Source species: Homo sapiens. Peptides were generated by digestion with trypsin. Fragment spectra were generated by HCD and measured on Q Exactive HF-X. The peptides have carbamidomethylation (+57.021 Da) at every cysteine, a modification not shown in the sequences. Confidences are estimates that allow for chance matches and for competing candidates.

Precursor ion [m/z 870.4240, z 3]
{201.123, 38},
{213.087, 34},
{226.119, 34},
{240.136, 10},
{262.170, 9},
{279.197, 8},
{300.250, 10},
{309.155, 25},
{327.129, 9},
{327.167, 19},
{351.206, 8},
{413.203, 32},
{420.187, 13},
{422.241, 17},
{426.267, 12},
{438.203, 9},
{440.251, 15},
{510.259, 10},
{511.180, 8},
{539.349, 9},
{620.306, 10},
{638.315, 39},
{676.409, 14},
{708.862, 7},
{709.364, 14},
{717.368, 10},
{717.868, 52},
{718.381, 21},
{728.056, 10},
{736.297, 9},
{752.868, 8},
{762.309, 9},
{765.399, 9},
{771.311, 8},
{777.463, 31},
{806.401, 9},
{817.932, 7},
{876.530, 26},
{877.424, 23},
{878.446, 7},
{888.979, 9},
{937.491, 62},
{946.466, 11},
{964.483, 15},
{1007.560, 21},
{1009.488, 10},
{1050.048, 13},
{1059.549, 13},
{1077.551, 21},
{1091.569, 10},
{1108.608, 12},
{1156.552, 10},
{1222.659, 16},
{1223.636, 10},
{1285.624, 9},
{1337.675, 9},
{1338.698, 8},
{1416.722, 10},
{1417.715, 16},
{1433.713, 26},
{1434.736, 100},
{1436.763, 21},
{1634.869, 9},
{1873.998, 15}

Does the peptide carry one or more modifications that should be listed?
Yes: phosphorylation on T4 and a SILAC label on K23.

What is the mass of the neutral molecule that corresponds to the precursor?
2608.250 Da, found by subtracting 1.00728 from the m/z and multiplying the difference by 3.

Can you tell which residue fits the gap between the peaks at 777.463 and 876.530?
Measured gap 99.067 versus residue mass 99.068: a match to valine (V).

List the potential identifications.
SLET[+79.9663]PQPAASLPDNTMVTHLFQK[+4.0251] (very strong, 99%)

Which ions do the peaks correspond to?
b2+ = 201.123 | PD internal = 213.087 | PQ internal = 226.119 | PAA internal = 240.136 | y2-NH3+ = 262.170 | y2+ = 279.197 | PDN internal = 327.129 | PAAS internal = 327.167 | b4-H3PO4+ = 413.203 | y3+ = 426.267 | PAASL internal = 440.251 | b5-H3PO4+ = 510.259 | b4+ = 511.180 | y4+ = 539.349 | b6-H3PO4+ = 638.315 | y5+ = 676.409 | y12-H2O++ = 708.862 | y12-NH3++ = 709.364 | y12++ = 717.868 | b6+ = 736.297 | y13-H2O++ = 765.399 | y6+ = 777.463 | b8-H3PO4+ = 806.401 | y14++ = 817.932 | y7+ = 876.530 | y16++ = 888.979 | y17++ = 937.491 | b10-H3PO4+ = 964.483 | y8+ = 1007.560 | y19++ = 1050.048 | b11-H3PO4+ = 1077.551 | y9-NH3+ = 1091.569 | y9+ = 1108.608 | y10+ = 1222.659 | y11+ = 1337.675 | y12-H2O+ = 1416.722 | y12-NH3+ = 1417.715 | y12+ = 1434.736 | y14+ = 1634.869 | y17+ = 1873.998

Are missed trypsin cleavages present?
The peptide contains none.

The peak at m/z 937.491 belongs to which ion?
The ion y17++ accounts for m/z 937.491: the last 17 residues (PAASLPDNTMVTHLFQK), charge 2+.

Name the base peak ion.
The identity of the m/z 1434.736 peak is y12+: the last 12 residues (PDNTMVTHLFQK), charge 1+.

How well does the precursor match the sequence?
Calculation gives m/z 870.4255, hence an error of -1.7 ppm.